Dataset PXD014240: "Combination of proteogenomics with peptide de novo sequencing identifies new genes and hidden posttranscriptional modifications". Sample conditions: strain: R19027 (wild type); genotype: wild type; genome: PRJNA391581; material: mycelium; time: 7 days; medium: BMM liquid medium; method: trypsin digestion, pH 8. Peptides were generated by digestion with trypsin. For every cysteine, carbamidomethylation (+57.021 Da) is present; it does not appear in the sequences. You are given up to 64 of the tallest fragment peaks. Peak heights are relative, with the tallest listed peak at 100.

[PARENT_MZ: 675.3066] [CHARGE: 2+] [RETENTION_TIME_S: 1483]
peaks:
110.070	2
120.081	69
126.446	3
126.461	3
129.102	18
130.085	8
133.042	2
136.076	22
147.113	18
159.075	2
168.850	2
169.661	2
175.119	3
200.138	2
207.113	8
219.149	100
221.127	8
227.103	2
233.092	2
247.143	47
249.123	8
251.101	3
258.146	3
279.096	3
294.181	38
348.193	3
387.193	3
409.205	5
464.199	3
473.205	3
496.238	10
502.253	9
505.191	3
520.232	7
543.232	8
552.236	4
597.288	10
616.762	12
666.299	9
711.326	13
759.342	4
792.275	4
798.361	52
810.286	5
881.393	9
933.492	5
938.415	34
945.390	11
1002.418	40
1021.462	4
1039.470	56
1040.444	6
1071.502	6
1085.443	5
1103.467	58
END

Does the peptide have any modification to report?
Yes, it bears oxidation on M5.

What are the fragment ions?
147.113 -> y(1), 294.181 -> y(2), 409.205 -> y(3), 496.238 -> y(4), 597.288 -> y(5), 711.326 -> y(6), 798.361 -> y(7), 945.390 -> y(8), 473.205 -> y(8) 2+, 1002.418 -> y(9), 1103.467 -> y(10), 552.236 -> y(10) 2+, 247.143 -> b(2), 348.193 -> b(3), 129.102 -> y(1)-H2O, 130.085 -> y(1)-NH3, 881.393 -> y(8)-CH4SO, 464.199 -> y(8)-H2O 2+, 938.415 -> y(9)-CH4SO, 1039.470 -> y(10)-CH4SO, 1085.443 -> y(10)-H2O, 543.232 -> y(10)-H2O 2+, 616.762 -> y(11)-H2O 2+, 219.149 -> a(2), 666.299 -> precursor-H2O 2+, 159.075 -> internal TG, 221.127 -> internal FT-CO, 249.123 -> internal FT, 120.081 -> immonium F

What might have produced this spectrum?
VFTGM[Oxidation]SNTSDFK, 0.99

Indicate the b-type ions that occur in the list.
b2 and b3.

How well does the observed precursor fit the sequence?
The m/z should be 675.3057 in theory, so the error is +1.3 ppm.

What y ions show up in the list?
y1, y2, y3, y4, y5, y6, y7, y8, y9 and y10.

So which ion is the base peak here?
For m/z 219.149, the assignment is a(2): the first 2 residues (VF), charge 1+, minus CO.